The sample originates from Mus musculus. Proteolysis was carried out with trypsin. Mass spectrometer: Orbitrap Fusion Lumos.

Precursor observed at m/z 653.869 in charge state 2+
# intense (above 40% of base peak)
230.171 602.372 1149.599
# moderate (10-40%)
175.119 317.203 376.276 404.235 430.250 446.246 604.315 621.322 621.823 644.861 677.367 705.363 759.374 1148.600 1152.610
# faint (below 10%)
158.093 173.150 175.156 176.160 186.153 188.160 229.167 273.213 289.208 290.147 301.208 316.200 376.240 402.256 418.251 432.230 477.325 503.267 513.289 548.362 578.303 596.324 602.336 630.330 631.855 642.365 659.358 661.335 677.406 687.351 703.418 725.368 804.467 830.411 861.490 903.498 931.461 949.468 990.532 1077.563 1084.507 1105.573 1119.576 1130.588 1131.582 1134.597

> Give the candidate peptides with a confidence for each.
(tmt)-SEGTTPEK(tmt)
Certainty: 0.99
Alternatives: none in contention

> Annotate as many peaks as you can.
intact tag 230.171, a1 289.208, b1 317.203, y1 376.276, a2 418.251, b2 446.246, b3 503.267, y3 602.372, b4 604.315, precursor-H2O++ 644.861, a5 677.367, b5-H2O 687.351, y4 703.418, b5 705.363, y5 804.467, y6 861.490, b7 931.461, y7 990.532

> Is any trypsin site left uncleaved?
No missed sites.

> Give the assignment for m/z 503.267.
m/z 503.267 is identified as b3, representing the first 3 residues (SEG), charge 1+.

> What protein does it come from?
Myb-binding protein 1A (Mybbp1a, Q7TPV4), residues 1187 to 1194.